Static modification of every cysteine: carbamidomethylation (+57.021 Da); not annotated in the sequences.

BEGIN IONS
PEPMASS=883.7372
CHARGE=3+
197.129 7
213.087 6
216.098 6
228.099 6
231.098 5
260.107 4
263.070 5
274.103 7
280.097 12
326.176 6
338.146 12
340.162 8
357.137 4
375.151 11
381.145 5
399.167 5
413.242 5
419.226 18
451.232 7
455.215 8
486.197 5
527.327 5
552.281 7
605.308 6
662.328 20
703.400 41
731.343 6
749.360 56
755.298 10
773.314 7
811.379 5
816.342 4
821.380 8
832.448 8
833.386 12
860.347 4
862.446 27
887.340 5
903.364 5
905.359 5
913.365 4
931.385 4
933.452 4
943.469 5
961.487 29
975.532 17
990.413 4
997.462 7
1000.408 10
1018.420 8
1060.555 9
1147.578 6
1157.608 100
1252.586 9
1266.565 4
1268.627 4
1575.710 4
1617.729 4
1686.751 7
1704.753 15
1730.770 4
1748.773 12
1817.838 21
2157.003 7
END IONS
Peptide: SGETPDWSASMQSQPVEEPTSALSK (prob. 90%)
Modified residues: none
Molecular formula: C111H173N29O44S
Calculated mass: 2648.1912 Da
Precursor mass error: -0.5 ppm
Bond coverage: 11 of 24
Species: Sordaria macrospora
Neutral mass: 2648.190 Da
Residues whose order the peaks leave open: S1-E3, P5-W7, M11-Q14, P19-K25
What each peak is:
703.400	y(7)
832.448	y(8) +E
961.487	y(9) +E
1060.555	y(10) +V
1157.608	y(11) +P
274.103	b(3) +SGE
375.151	b(4) +T
773.314	b(7) +PDW
860.347	b(8) +S
931.385	b(9) +A
1018.420	b(10) +S
943.469	y(9)-H2O
1268.627	y(12)-NH3
357.137	b(4)-H2O
755.298	b(7)-H2O
913.365	b(9)-H2O
1000.408	b(10)-H2O
990.413	a(10)
399.167	internal PDW
455.215	internal PVEE
486.197	internal PDWS

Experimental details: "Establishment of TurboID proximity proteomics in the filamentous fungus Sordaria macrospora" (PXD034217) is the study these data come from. The sample analysed here came from Sordaria macrospora. Recorded for this sample: material: mycelium; medium: Sordaria Westergaard's medium with 50 nM biotin and 40 mg/L arginine; time: 4 days growth; treatment: biotin boost 10 µM, 30 min; extract: biotin affinity purification (Strep-Tactin). The proteins had been digested by trypsin. The spectra were recorded on Q Exactive HF. Note that fragments of known charge are reported as if singly charged.